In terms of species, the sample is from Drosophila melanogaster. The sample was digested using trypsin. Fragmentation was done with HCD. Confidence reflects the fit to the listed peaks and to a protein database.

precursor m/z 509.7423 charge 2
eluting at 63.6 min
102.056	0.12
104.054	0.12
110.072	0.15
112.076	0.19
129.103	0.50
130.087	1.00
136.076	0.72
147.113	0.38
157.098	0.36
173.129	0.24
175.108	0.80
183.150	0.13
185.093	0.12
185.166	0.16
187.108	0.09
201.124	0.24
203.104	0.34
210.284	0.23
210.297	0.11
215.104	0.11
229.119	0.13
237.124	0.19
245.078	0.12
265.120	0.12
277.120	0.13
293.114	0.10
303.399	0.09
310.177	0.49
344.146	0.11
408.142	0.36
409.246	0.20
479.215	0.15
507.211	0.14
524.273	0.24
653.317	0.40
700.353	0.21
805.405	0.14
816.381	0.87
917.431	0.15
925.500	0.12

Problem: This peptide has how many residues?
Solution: Peptide length = 8 residues.

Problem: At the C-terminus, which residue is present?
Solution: K, lysine.

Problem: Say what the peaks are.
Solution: 147.113: y1; 310.177: y2; 409.246: y3; 524.273: y4; 653.317: y5; 816.381: y6; 917.431: y7; 203.104: b2; 129.103: y1-H2O; 130.087: y1-NH3; 185.093: b2-H2O; 175.108: a2; 187.108: internal DV-CO; 215.104: internal DV; 237.124: internal TY-CO; 245.078: internal ED; 265.120: internal TY; 293.114: internal YE; 344.146: internal EDV; 408.142: internal YED; 507.211: internal YEDV; 102.056: imm(E); 136.076: imm(Y)

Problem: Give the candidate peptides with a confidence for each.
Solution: TTYEDVYK
Confidence: almost certain, 99%
Competing matches: none close

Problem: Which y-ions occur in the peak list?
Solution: y1, y2, y3, y4, y5, y6 and y7.